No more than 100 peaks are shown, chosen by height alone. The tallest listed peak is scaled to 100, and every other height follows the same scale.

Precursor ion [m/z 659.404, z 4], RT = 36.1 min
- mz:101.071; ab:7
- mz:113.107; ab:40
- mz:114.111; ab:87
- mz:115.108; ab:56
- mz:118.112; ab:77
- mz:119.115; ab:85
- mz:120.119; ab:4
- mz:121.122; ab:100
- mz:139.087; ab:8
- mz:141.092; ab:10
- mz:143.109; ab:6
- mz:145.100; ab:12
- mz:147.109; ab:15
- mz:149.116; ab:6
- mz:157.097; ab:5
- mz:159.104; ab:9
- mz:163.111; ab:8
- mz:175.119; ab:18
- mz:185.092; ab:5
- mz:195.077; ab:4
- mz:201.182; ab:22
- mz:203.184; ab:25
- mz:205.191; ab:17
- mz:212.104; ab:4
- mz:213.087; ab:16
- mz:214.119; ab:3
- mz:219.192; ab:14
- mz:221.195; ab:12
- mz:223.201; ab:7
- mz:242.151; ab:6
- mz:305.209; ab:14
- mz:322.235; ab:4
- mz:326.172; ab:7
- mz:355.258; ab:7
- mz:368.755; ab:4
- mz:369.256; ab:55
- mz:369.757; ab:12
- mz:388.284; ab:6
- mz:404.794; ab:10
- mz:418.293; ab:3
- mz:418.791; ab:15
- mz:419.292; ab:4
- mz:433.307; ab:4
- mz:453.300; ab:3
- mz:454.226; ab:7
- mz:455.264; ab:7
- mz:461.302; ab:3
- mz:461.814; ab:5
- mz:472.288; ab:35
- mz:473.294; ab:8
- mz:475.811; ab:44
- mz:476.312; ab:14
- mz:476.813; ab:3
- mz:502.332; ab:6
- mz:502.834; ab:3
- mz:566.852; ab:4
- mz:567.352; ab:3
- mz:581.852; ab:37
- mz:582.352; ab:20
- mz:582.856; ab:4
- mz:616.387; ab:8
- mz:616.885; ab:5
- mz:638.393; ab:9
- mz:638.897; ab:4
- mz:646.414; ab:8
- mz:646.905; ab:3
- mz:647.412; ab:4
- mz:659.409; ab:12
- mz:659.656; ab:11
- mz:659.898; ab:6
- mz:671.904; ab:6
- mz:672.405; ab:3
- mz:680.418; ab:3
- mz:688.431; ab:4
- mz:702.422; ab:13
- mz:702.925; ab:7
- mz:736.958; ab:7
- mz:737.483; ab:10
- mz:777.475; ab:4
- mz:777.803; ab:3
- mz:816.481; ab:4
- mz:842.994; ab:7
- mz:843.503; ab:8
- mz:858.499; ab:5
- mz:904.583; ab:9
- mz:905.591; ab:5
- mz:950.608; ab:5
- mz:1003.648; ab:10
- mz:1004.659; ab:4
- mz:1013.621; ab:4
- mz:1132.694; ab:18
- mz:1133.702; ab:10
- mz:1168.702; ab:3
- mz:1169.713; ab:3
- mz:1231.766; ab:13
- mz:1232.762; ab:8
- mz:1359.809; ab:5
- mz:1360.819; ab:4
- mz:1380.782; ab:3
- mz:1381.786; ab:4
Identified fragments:
175.119: y1 +R
472.288: y4 +PSI
904.583: y5 +K(itraq8)
1003.648: y6 +V
502.332: y6 2+
1132.694: y7 +E
566.852: y7 2+
1231.766: y8 +V
616.387: y8 2+
1359.809: y9 +Q
680.418: y9 2+
736.958: y10 2+ +L
842.994: y12 2+ +PD
369.256: b1 2+ +(itraq8)-K(itraq8)
418.791: b2 2+ +V
950.608: b3 +N
475.811: b3 2+
581.852: b5 2+ +PD
638.393: b6 2+ +L
702.422: b7 2+ +Q
816.481: b9 2+ +VE
455.264: y4-NH3
671.904: y9-NH3 2+
157.097: internal PS-CO
185.092: internal PS
212.104: internal NP
213.087: internal PD
214.119: internal VN
242.151: internal LQ
326.172: internal PDL
454.226: internal PDLQ
101.071: Q immonium
305.209: cleaved tag
113.107: reporter
114.111: reporter
115.108: reporter
118.112: reporter
119.115: reporter
120.119: reporter
121.122: reporter
369.757: b1 2+ M+1
419.292: b2 2+ M+1
473.294: y4 M+1
476.312: b3 2+ M+1
476.813: b3 2+ M+2
502.834: y6 2+ M+1
567.352: y7 2+ M+1
582.352: b5 2+ M+1
582.856: b5 2+ M+2
616.885: y8 2+ M+1
638.897: b6 2+ M+1
672.405: y9-NH3 2+ M+1
702.925: b7 2+ M+1
843.503: y12 2+ M+1
905.591: y5 M+1
1004.659: y6 M+1
1133.702: y7 M+1
1232.762: y8 M+1
1360.819: y9 M+1
First choice: (itraq8)-K(itraq8)VNPDLQVEVK(itraq8)PSIR
Probability correct: 99%
Mods: an iTRAQ 8-plex tag on the N-terminus, an iTRAQ 8-plex tag on K1 and an iTRAQ 8-plex tag on K11
Explained intensity: 76%
Cleavages seen: 11 of 14
Neutral mass: 2633.587 Da

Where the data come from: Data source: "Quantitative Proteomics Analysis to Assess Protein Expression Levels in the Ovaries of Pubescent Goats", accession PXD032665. The sample was taken from Capra hircus. Conditions of this sample: strain: Anhui white goat; material: ovary; itraq mix: prepubertal and pubertal ovaries. Proteolytic enzyme: trypsin. Instrument | Q Exactive HF.